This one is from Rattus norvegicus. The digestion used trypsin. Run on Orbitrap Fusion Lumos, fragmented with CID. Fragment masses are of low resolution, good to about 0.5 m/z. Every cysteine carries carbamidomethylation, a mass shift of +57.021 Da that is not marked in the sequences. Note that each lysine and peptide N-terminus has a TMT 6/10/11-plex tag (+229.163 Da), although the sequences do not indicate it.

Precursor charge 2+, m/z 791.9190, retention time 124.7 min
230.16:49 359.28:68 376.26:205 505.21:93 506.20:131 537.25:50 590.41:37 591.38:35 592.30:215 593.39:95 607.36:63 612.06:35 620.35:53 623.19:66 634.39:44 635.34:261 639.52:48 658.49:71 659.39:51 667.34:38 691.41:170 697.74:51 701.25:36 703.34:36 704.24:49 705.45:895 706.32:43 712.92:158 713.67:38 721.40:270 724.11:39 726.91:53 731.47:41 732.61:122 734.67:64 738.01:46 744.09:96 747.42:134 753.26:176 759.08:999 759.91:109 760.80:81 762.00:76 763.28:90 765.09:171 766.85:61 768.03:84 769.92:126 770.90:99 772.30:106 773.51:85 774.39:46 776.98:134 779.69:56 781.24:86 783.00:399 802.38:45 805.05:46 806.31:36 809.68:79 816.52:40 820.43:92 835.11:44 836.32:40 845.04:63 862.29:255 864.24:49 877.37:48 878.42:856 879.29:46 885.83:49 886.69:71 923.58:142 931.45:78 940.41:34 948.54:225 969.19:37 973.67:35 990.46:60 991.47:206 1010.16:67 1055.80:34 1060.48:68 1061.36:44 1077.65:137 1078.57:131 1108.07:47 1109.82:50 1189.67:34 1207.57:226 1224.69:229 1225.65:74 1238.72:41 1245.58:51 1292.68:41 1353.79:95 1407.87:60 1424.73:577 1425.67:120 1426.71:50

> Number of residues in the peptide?
9 residues long.

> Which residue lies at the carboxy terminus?
K, that is, lysine.

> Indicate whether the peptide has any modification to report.
No.

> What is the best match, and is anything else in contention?
EFEQDLSEK (99%)

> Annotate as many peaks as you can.
376.26 [y1]; 505.21 [y2]; 506.20 [b2]; 592.30 [y3]; 593.39 [y3 13C]; 607.36 [a3]; 635.34 [b3]; 705.45 [y4]; 706.32 [y4 13C]; 763.28 [b4]; 783.00 [precursor-H2O 2+]; 802.38 [y5-H2O]; 820.43 [y5]; 878.42 [b5]; 879.29 [b5 13C]; 931.45 [y6-NH3]; 948.54 [y6]; 991.47 [b6]; 1077.65 [y7]; 1078.57 [b7]; 1207.57 [b8]; 1224.69 [y8]; 1225.65 [y8 13C]